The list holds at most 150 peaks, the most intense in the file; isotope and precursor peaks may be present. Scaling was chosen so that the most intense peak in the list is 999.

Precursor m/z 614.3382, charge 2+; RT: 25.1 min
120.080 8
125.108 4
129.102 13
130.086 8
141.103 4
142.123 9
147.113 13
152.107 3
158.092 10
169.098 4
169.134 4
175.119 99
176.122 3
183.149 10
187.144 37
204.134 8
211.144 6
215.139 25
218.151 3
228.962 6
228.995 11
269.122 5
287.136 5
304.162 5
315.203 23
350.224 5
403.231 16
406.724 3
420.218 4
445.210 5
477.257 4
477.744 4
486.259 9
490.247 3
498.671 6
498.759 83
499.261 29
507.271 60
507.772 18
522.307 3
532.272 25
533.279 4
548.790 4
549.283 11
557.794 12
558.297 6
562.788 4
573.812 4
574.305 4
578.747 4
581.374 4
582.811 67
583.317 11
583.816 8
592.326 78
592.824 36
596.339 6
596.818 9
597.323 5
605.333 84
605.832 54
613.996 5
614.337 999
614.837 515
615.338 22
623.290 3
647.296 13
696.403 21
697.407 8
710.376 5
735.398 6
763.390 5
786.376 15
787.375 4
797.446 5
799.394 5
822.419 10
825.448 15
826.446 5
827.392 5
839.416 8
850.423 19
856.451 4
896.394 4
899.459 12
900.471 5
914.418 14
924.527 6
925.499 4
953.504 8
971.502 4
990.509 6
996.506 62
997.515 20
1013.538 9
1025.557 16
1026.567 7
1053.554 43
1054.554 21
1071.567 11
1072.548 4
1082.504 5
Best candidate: LTPIRDEVER - very high
Mods: none | Molecular formula: C52H90N16O18 | Theoretical neutral mass: 1226.6619 Da | Precursor mass error: -0.0 ppm | Matched intensity: 82% | Backbone bonds with an ion: 7 of 9 | Order not fixed by the main ion series: P3-R5
Annotation: y1+ at 175.119 | y2+ at 304.162 | y3+ at 403.231 | y4+ at 532.272 | y5+ at 647.296 | y8+ at 1013.538 | y8++ at 507.271 | y9++ at 557.794 | b2+ at 215.139 | b5+ at 581.374 | b6+ at 696.403 | b7+ at 825.448 | b8+ at 924.527 | b9+ at 1053.554 | y1-NH3+ at 158.092 | y2-NH3+ at 287.136 | y6-NH3+ at 786.376 | y7-NH3+ at 899.459 | y8-NH3+ at 996.506 | y8-NH3++ at 498.759 | y9-H2O++ at 548.790 | y9-NH3++ at 549.283 | a2+ at 187.144 | a7+ at 797.446 | a9+ at 1025.557 | precursor-H2O++ at 605.333 | precursor++ at 614.337 | int. PI-CO at 183.149 | int. PI at 211.144 | y1+ iso1 at 176.122 | y8-NH3++ iso1 at 499.261 | y8++ iso1 at 507.772 | y4+ iso1 at 533.279 | y9++ iso1 at 558.297 | precursor-H2O++ iso1 at 605.832 | precursor++ iso1 at 614.837 | precursor++ iso2 at 615.338 | b6+ iso1 at 697.407 | y6-NH3+ iso1 at 787.375 | b7+ iso1 at 826.446 | y8-NH3+ iso1 at 997.515 | a9+ iso1 at 1026.567 | b9+ iso1 at 1054.554
Likely co-fragmented peptide: RM[Oxidation]GVYGFSPAK/2 at m/z 614.81, with y1+ at 147.113 | y2+ at 218.151 | y3+ at 315.203 | b7+ at 827.392 | b8+ at 914.418 | b10+ at 1082.504

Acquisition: Sample details: organism: Metallosphaera javensis; material: whole cells; treatment: none (host monoculture). The peptides result from digestion with trypsin. The instrument in this experiment was Orbitrap Exploris 480; ions were fragmented by HCD.